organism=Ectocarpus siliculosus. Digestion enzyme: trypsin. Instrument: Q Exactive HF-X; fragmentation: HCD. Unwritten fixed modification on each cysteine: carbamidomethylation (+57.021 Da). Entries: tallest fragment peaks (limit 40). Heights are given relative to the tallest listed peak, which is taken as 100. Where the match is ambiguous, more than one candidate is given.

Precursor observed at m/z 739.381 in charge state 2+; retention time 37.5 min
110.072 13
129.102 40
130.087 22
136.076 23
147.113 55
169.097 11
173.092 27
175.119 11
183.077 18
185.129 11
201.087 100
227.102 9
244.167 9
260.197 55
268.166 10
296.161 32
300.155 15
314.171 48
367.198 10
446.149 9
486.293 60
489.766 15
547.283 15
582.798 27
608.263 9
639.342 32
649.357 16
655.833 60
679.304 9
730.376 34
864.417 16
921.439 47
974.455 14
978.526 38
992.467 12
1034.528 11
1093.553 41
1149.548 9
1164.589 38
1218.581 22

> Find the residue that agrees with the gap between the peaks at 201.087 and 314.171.
Spacing 113.084 -> leucine or isoleucine (L/I), residue mass 113.084.

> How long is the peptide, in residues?
14 residues long.

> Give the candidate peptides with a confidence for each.
1. EALADGGSKYPEIK	99%

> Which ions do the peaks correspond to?
129.102 y1-H2O+, 130.087 y1-NH3+, 136.076 imm(Y), 147.113 y1+, 173.092 a2+, 183.077 b2-H2O+, 185.129 AL internal, 201.087 b2+, 227.102 PE internal, 260.197 y2+, 296.161 b3-H2O+, 300.155 LAD internal, 314.171 b3+, 367.198 b4-H2O+, 486.293 y4+, 489.766 y9++, 547.283 y10++, 582.798 y11++, 639.342 y12++, 649.357 y5+, 730.376 prec-H2O++, 974.455 b10-H2O+, 978.526 y9+, 992.467 b10+, 1093.553 y10+, 1164.589 y11+

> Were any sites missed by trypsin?
Count: 1. Location: after K9.

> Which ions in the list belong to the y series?
y1, y2, y4, y5, y9, y10, y11 and y12.

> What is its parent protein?
Serine hydroxymethyltransferase (SHMT2, D8LUA3), residues 450 to 463.

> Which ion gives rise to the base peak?
At m/z 201.087 the ion is b2+, which denotes the first 2 residues (EA), charge 1+.